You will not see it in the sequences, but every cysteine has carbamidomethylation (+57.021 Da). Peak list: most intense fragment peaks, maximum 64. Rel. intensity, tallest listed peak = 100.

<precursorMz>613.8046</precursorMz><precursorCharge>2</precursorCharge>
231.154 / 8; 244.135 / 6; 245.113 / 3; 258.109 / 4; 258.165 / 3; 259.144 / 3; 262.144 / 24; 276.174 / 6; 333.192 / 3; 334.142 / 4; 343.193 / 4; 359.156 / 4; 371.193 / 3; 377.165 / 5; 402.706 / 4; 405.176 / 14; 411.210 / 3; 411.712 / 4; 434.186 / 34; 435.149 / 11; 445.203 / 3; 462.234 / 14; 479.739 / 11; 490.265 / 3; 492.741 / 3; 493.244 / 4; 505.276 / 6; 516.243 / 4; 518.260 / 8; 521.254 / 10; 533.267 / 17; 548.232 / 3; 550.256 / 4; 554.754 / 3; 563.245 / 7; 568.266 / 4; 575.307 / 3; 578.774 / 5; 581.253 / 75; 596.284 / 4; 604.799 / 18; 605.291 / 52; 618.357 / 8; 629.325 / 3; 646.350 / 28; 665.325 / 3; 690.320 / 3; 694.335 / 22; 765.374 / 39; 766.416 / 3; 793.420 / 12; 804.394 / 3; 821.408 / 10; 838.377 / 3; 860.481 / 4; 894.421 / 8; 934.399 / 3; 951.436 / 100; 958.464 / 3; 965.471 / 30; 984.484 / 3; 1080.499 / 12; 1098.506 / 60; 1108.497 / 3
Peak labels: 262.144 = y2; 377.165 = y3; 434.186 = y4; 581.253 = y5; 694.335 = y6; 765.374 = y7; 894.421 = y8; 951.436 = y9; 1098.506 = y10; 276.174 = b2; 333.192 = b3; 462.234 = b4; 533.267 = b5; 646.350 = b6; 793.420 = b7; 965.471 = b9; 1080.499 = b10; 245.113 = y2-NH3; 359.156 = y3-H2O; 563.245 = y5-H2O; 934.399 = y9-NH3; 258.165 = b2-H2O; 259.144 = b2-NH3; 445.203 = b4-NH3; 516.243 = b5-NH3; 629.325 = b6-NH3; 505.276 = a5; 618.357 = a6; 604.799 = precursor-H2O 2+; 605.291 = precursor-NH3 2+; 258.109 = int. GEA; 371.193 = int. GEAI; 405.176 = int. FGEA; 435.149 = int. FGDD
Match: KFGEAIFGDDK (0.99)
Elemental formula: C56H83N13O18; Calculated mass: 1225.5979 Da; Bonds covered: 10 of 10; Neutral mass: 1225.595 Da; Order not shown by the fragments: none

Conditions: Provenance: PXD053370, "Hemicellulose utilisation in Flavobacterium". Sample species: Flavobacterium sp. F52. Conditions of this sample: material: whole cells; medium: minimal A medium with glucose. The protein sample was treated with trypsin for digestion. MS used: Orbitrap Fusion.